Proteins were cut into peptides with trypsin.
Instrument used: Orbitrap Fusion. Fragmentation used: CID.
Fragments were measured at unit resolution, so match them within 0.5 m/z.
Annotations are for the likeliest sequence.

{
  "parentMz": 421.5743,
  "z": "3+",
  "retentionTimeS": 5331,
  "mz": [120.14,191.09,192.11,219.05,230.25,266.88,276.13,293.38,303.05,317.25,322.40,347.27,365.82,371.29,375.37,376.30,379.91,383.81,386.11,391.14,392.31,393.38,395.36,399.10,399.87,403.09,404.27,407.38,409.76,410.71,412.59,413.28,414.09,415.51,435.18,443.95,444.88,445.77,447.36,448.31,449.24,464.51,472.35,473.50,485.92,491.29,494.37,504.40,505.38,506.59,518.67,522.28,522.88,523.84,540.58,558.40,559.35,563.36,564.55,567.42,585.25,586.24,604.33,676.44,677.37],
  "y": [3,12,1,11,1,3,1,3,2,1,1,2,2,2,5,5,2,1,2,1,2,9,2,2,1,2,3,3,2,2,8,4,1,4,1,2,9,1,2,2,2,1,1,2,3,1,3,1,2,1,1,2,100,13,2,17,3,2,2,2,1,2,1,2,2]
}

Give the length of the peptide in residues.
It contains 9 residues.

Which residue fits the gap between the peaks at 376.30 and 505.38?
Gap: 129.08 | Match: glutamate (E) | Residue mass: 129.04

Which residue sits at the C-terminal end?
Lysine (K)

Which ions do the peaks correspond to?
376.30 [y1] | 505.38 [y2] | 522.88 [y7²⁺] | 558.40 [y8²⁺] | 219.05 [b2] | 375.37 [b4] | 522.28 [b5] | 191.09 [a2]

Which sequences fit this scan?
  FAGVFHVEK[+229.1629] (confidence 0.99)

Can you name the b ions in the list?
b2, b4 and b5.

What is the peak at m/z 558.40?
m/z 558.40 is labelled y8²⁺, which refers to the last 8 residues (AGVFHVEK), charge 2+.

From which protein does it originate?
CD44 antigen (CD44, P16070), residues 30 to 38.